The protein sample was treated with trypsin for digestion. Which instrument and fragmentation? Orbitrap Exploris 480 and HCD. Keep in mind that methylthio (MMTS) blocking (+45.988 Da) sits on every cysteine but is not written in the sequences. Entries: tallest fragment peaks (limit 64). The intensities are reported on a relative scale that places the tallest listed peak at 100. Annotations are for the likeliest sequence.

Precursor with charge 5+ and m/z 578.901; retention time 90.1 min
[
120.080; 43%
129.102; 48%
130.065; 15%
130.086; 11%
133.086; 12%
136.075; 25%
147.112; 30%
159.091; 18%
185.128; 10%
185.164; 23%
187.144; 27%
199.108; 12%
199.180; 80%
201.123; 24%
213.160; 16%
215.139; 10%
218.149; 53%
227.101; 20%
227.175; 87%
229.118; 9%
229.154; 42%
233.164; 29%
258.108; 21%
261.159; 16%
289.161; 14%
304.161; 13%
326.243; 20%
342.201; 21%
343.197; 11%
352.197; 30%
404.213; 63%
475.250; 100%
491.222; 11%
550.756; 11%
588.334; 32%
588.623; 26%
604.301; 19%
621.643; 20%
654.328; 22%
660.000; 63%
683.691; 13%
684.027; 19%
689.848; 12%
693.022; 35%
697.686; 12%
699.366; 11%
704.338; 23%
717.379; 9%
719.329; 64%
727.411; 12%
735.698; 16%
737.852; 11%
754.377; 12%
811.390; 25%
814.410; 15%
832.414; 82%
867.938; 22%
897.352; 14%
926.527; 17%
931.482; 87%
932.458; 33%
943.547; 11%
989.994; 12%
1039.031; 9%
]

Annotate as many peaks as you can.
147.112 y1; 218.149 y2; 404.213 y4; 475.250 y5; 588.334 y6; 717.379 y7; 215.139 b2; 352.197 b3; 654.328 b13++; 689.848 b14++; 754.377 b15++; 811.390 b16++; 867.938 b17++; 660.000 b19+++; 1039.031 b20++; 693.022 b20+++; 129.102 y1-H2O; 130.086 y1-NH3; 201.123 y2-NH3; 699.366 y7-H2O; 187.144 a2; 258.108 int AGE; 343.197 int KDV

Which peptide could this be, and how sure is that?
1. TLHGLDKPGTSAEAENLKDVPELAGEAK [99%]

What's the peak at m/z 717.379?
m/z 717.379: y7, the last 7 residues (ELAGEAK), charge 1+.

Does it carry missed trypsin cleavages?
No cut occurred after K18, so the count is 1.